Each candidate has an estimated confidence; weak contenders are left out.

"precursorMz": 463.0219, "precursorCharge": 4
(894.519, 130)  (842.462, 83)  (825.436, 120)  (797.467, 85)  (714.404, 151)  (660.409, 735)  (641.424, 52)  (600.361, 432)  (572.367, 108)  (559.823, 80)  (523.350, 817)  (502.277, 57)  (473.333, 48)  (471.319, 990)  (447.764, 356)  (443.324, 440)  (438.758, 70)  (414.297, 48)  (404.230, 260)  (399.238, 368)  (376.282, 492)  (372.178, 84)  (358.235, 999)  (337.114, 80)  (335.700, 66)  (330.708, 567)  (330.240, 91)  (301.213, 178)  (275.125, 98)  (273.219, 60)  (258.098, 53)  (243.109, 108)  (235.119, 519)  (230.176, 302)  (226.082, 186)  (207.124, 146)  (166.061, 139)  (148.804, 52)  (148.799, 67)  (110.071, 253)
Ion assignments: 376.282 -> y1 | 523.350 -> y2 | 660.409 -> y3 | 330.708 -> y3^2 | 797.467 -> y4 | 399.238 -> y4^2 | 894.519 -> y5 | 447.764 -> y5^2 | 301.213 -> b1 | 358.235 -> b2 | 471.319 -> b3 | 600.361 -> b4 | 714.404 -> b5 | 842.462 -> b6 | 559.823 -> y7-NH3^2 | 825.436 -> b6-NH3 | 273.219 -> a1 | 330.240 -> a2 | 443.324 -> a3 | 572.367 -> a4 | 207.124 -> internal PH-CO | 235.119 -> internal PH | 243.109 -> internal NQ | 275.125 -> internal HH | 110.071 -> Imm-H
Candidates, best first:
- (+229.16)-AGLENQLPHHFK(+229.16) 0.99
Modifications: a TMT 6/10/11-plex tag on the N-terminus and a TMT 6/10/11-plex tag on K12 | Chemical formula: C79[13C]8H135N21[15N]2O21 | Calculated monoisotopic mass: 1848.0412 Da | Error: +9.3 ppm | Share of listed intensity explained: 84% | Cleavages seen: 11 of 11 | Protein: Cyclopropane-fatty-acyl-phospholipid synthase (cfa, P0A9H7) | Position in protein: 82-93 | Taxon: Escherichia coli | Precursor neutral mass: 1848.058 Da

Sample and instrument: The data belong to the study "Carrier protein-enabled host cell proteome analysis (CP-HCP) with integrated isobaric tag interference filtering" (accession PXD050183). Species sampled: Escherichia coli. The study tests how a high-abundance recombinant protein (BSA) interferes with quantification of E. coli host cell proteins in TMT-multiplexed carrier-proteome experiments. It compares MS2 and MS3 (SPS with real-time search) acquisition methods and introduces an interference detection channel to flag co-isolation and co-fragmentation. Sample details: strain: DH5-alpha; material: cell lysate digest; medium: LB broth. Peptides were generated by digestion with trypsin. Fragmentation was carried out by HCD, with Orbitrap Fusion as the instrument.